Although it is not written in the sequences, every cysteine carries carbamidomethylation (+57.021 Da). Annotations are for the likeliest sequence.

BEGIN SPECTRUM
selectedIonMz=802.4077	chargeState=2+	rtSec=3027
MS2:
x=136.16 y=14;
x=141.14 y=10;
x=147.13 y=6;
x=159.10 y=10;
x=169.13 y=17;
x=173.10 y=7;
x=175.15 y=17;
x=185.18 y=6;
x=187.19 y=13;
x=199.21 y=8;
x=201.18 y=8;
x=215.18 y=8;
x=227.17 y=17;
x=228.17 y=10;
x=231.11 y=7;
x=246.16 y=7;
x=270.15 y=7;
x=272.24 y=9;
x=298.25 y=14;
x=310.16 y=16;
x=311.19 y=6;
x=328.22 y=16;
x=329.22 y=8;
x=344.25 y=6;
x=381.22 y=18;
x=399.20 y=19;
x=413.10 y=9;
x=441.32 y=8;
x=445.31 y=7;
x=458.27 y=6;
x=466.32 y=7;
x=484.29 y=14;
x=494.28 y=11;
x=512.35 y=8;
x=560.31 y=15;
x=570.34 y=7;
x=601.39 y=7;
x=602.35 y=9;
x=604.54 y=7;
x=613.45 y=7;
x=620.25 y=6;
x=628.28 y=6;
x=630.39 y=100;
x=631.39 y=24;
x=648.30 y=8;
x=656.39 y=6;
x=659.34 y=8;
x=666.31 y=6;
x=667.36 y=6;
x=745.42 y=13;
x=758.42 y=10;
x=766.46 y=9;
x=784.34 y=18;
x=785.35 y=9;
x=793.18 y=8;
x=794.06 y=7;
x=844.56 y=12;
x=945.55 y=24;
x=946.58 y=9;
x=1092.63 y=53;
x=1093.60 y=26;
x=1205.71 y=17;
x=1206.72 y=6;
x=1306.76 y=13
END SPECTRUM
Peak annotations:
mz,ion
630.39,y6
1092.63,y10
1093.60,y10 13C
945.55,y9
399.20,b4
381.22,b4-H2O
175.15,y1
169.13,b2
1205.71,y11
298.25,b3
484.29,a5
745.42,y7
1306.76,y12
844.56,y8
494.28,b5-H2O
141.14,a2
946.58,y9 13C
659.34,b6
512.35,b5
445.31,y4-NH3
613.45,y6-NH3
270.15,a3
1206.72,y11 13C
344.25,y3-NH3
Assignment: APETIFTVDPATGER 99%
Modified residues: none; Calculated monoisotopic mass: 1602.7890 Da; Mass error: +7.4 ppm; Backbone bonds with an ion: 9 of 14; Species: Trypanosoma brucei; Residues whose order the peaks leave open: A1-P2, P10-E14

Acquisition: The sample was sourced from Trypanosoma brucei. The proteins had been digested by trypsin. Spectra were recorded on Orbitrap Fusion Lumos using HCD fragmentation. Low-resolution MS/MS; allow 0.5 m/z on fragment masses.